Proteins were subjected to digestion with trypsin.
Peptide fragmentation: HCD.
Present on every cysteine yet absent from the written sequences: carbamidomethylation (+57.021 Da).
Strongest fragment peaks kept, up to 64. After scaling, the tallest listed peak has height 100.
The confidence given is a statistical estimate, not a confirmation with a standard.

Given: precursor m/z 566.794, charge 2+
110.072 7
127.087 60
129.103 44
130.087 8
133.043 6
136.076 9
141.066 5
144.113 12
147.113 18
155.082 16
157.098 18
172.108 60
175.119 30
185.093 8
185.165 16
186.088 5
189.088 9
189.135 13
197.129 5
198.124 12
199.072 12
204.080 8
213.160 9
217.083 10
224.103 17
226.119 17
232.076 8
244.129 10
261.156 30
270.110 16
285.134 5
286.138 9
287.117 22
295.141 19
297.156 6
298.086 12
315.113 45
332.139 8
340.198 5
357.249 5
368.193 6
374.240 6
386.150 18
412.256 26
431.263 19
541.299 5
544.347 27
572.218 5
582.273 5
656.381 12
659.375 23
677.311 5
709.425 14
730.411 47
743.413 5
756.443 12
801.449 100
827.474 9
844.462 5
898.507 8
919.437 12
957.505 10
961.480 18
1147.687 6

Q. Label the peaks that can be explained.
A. 129.103: y1-H2O, 130.087: y1-NH3, 133.043: imm(C(cam)), 144.113: a1, 147.113: y1, 172.108: b1, 204.080: int(CA-CO), 232.076: int(CA), 244.129: y2-NH3, 261.156: y2, 315.113: b2-NH3, 332.139: b2, 374.240: y3, 386.150: b3-NH3, 431.263: y4, 544.347: y5, 572.218: b5-NH3, 659.375: y6, 730.411: y7, 801.449: y8, 961.480: y9

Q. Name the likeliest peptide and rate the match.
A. (carb)-KCAADLGLNK
Match probability: 0.99

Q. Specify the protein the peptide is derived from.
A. Adenosine 5'-monophosphoramidase HINT1 (HINT1, P49773), residues 83 to 92.

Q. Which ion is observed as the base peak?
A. m/z 801.449 is identified as y8, representing the last 8 residues (AADLGLNK), charge 1+.

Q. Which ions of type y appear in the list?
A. y1, y2, y3, y4, y5, y6, y7, y8 and y9.